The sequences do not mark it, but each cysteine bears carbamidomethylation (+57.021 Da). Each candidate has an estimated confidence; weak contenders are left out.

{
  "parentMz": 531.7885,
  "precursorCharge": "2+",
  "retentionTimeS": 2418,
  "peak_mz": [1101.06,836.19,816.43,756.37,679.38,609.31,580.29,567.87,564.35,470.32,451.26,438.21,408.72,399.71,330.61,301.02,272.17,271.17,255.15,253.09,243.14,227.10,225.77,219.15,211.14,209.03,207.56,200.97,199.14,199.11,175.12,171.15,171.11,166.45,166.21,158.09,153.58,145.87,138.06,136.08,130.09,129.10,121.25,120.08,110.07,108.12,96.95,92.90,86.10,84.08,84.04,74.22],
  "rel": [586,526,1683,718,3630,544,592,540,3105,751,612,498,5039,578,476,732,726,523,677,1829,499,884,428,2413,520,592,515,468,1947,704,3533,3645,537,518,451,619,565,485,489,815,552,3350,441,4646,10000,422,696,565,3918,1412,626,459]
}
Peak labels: 175.12 [y1 +R], 451.26 [y3 +YL], 564.35 [y4 +L], 679.38 [y5 +D], 816.43 [y6 +H], 408.72 [y6++], 158.09 [y1-NH3], 271.17 [y2-NH3], 399.71 [y6-H2O++], 219.15 [a2], 253.09 [int HD], 86.10 [immonium L/I], 110.07 [immonium H], 120.08 [immonium F], 136.08 [immonium Y]
Putative peptide: FVHDLYLR
Certainty: confident
Modified residues: none; Chemical formula: C51H75N13O12; Cleavages seen: 5 of 7; Protein match: Three-Cys-motif partner protein TcmP (NITMOv2_3048, A0A0K2GFT0); Protein positions: 209-216; Neutral mass: 1061.562 Da; Residues the ladder does not order: F1-V2, Y6-L7

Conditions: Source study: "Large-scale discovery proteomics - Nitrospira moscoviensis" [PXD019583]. Taxonomy: Nitrospira moscoviensis. Experimental condition: run type: fraction series; strain: M-1; genome: NZ_CP011801.1; material: cells; medium: NOB mineral salts medium with nitrite; setting: membrane bioreactor, steady state; extract: soluble protein fraction, high pH reversed-phase fractionated; fraction: high pH fraction 6. Digestion enzyme: trypsin. Source instrument: Q Exactive.